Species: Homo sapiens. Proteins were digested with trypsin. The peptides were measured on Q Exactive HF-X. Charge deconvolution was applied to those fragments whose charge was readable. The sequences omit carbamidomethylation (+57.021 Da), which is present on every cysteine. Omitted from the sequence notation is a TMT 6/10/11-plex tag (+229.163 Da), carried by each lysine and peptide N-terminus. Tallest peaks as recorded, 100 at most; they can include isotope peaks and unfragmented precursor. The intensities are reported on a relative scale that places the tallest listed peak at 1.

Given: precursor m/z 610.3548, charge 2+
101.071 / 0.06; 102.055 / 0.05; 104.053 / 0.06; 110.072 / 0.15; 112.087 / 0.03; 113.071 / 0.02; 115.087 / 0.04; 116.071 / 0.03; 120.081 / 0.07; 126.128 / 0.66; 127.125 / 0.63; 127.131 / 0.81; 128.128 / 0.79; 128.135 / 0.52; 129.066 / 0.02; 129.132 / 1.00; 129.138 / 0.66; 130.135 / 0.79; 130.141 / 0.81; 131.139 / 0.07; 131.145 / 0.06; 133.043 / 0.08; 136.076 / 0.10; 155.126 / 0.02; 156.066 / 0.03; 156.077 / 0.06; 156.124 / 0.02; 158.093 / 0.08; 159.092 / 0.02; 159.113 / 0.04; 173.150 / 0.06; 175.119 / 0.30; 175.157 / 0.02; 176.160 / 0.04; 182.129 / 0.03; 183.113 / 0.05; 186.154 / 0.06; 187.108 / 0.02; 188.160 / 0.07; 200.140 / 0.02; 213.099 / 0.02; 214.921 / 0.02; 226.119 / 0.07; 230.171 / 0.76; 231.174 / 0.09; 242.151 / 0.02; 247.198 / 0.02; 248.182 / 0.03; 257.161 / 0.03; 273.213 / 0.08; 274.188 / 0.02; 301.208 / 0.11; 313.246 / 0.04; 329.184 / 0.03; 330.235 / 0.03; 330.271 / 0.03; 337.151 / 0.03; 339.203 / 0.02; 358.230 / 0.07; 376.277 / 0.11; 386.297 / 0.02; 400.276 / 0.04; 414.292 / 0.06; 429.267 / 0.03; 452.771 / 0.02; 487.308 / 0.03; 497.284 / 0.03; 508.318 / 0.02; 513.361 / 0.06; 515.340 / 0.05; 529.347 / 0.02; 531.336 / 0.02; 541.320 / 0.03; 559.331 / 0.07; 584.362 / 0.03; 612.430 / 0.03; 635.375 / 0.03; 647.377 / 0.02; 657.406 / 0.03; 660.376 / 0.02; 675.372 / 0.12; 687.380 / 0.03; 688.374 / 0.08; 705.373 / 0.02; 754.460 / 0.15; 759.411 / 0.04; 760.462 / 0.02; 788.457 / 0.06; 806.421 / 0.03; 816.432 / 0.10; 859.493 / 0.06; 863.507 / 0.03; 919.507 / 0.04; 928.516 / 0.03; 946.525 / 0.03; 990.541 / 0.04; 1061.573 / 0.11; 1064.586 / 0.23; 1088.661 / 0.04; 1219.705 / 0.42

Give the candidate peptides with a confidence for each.
ALTCLASVR (prob. 0.99)

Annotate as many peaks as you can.
112.09 imm R-NH3, 126.13 reporter ion, 127.13 reporter ion, 127.13 reporter ion, 128.13 reporter ion, 128.14 reporter ion, 129.13 reporter ion, 129.14 reporter ion, 130.14 reporter ion, 130.14 reporter ion, 131.14 reporter ion, 131.15 reporter ion, 133.04 imm C(cam), 158.09 y1-NH3, 175.12 y1, 230.17 cleaved tag, 231.17 cleaved tag iso1, 257.16 y2-NH3, 273.21 a1, 274.19 y2, 301.21 b1, 386.30 a2, 414.29 b2, 515.34 b3, 647.38 a4, 675.37 b4, 705.37 y6, 760.46 a5, 788.46 b5, 806.42 y7, 859.49 b6, 919.51 y8, 928.52 b7-H2O, 946.53 b7, 1219.71 prec

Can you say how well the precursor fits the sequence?
The theoretical m/z is 610.3551, which gives an error of -0.6 ppm.

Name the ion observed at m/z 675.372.
m/z 675.372 = b4; the first 4 residues (ALTC), charge 1+.

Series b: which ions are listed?
b1, b2, b3, b4, b5, b6 and b7.

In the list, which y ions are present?
y1, y2, y6, y7 and y8.